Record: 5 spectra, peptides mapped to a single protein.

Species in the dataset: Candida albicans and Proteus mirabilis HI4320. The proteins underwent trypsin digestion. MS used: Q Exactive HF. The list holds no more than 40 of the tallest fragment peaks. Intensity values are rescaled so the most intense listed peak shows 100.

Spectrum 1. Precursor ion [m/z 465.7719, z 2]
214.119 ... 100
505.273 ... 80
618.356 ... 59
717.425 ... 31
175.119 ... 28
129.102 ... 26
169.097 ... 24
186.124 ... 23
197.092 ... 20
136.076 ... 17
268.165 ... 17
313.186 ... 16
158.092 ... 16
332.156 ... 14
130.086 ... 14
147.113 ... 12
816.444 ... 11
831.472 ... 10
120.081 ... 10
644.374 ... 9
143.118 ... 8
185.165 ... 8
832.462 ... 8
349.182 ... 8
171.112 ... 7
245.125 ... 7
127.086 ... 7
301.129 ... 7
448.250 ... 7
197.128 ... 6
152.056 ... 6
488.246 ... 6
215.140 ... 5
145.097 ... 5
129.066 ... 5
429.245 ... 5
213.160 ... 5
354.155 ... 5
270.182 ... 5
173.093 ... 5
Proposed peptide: VNVLGVSSR 99%
Peaks accounted for:
214.119  b2
505.273  y5
618.356  y6
717.425  y7
175.119  y1
186.124  a2
197.092  b2-NH3
313.186  b3
158.092  y1-NH3
332.156  y3-NH3
831.472  y8
143.118  int. LG-CO
185.165  int. VL-CO
349.182  y3
171.112  int. LG
245.125  y2-NH3
448.250  y4
488.246  y5-NH3
213.160  int. VL
270.182  int. VLG

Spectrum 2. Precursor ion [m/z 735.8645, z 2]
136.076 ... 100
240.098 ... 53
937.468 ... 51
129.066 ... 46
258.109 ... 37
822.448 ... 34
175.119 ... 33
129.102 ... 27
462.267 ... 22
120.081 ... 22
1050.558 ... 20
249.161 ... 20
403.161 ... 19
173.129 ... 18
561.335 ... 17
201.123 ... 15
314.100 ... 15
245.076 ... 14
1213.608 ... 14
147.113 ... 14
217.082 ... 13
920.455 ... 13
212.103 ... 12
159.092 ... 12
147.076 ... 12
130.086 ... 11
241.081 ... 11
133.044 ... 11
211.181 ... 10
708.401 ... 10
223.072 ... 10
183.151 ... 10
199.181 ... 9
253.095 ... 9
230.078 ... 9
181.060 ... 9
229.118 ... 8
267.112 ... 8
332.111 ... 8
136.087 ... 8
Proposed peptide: EQYIDNFVSTVR 99%
Peaks accounted for:
136.076  Imm-Y
240.098  b2-H2O
937.468  y8
258.109  b2
822.448  y7
175.119  y1
462.267  y4
120.081  Imm-F
1050.558  y9
403.161  b3-H2O
173.129  int. TV-CO
561.335  y5
201.123  int. TV
1213.608  y10
920.455  y8-NH3
241.081  b2-NH3
708.401  y6
230.078  int. DN
229.118  int. ID

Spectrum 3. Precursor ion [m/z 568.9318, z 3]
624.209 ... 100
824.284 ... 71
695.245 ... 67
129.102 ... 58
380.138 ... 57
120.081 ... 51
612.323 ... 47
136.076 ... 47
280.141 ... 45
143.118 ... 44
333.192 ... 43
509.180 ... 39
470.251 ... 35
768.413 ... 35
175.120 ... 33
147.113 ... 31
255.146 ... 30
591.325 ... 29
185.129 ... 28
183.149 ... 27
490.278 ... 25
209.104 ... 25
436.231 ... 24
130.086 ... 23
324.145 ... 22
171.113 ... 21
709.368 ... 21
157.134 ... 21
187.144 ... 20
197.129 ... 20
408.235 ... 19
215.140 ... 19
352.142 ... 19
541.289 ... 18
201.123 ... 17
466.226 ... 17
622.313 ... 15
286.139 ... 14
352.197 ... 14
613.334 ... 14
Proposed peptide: [Gln->pyro-Glu]-QMHEDAELGVAAHWK 99%
Peaks accounted for:
624.209  b5
824.284  b7
695.245  b6
129.102  y1-H2O
380.138  b3
612.323  y5
280.141  int. AAH
143.118  int. LG-CO
333.192  y2
509.180  b4
470.251  y3
768.413  y7
147.113  y1
209.104  int. AH
130.086  y1-NH3
324.145  int. HW
171.113  int. LG
352.142  a3
541.289  y4

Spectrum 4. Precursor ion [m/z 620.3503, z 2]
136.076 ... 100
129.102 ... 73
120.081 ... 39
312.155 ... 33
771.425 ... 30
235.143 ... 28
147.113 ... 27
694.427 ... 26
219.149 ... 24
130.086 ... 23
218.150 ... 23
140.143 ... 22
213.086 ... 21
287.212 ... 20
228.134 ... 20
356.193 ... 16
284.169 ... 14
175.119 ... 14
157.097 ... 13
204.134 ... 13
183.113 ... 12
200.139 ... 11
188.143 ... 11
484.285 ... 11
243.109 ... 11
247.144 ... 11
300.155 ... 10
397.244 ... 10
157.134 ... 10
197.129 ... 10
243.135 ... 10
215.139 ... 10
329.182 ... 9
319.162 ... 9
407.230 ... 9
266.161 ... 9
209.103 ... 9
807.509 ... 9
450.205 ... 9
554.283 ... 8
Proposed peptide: LNQLPDVIEAK 99%
Peaks accounted for:
129.102  y1-H2O
312.155  int. PDV
771.425  y7
147.113  y1
130.086  y1-NH3
218.150  y2
228.134  b2
356.193  b3
200.139  a2
329.182  y3-H2O
554.283  int. PDVIE

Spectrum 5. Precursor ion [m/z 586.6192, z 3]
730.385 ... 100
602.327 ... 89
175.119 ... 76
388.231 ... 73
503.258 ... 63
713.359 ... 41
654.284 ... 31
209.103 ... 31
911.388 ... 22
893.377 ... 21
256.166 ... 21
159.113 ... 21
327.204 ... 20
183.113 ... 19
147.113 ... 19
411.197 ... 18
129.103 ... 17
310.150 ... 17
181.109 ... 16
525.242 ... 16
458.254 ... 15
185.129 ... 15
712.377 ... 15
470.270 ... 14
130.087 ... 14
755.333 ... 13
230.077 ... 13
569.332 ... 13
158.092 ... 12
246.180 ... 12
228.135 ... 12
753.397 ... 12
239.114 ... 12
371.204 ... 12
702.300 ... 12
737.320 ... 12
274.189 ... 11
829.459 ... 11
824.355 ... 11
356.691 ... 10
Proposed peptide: ATHTNETSSVQVDNVR 99%
Peaks accounted for:
730.385  y6
602.327  y5
175.119  y1
388.231  y3
503.258  y4
713.359  y6-NH3
654.284  b6
911.388  b9-H2O
327.204  int. VQV
411.197  b4
310.150  b3
525.242  b5
712.377  y6-H2O
755.333  b7
230.077  int. DN
158.092  y1-NH3
228.135  int. VQ
239.114  int. TH
371.204  y3-NH3
737.320  b7-H2O
274.189  y2
829.459  y7
824.355  b8-H2O
356.691  y6-H2O^2+

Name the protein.
GTP pyrophosphokinase (relA, B4EUF3, Proteus mirabilis).

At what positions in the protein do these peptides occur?
ATHTNETSSVQVDNVR (121-136), EQYIDNFVSTVR (226-237), QMHEDAELGVAAHWK (342-356), VNVLGVSSR (695-703), LNQLPDVIEAK (732-742).

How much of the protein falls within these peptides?
Residues covered: 63; residues in the protein: 746; coverage: 8%.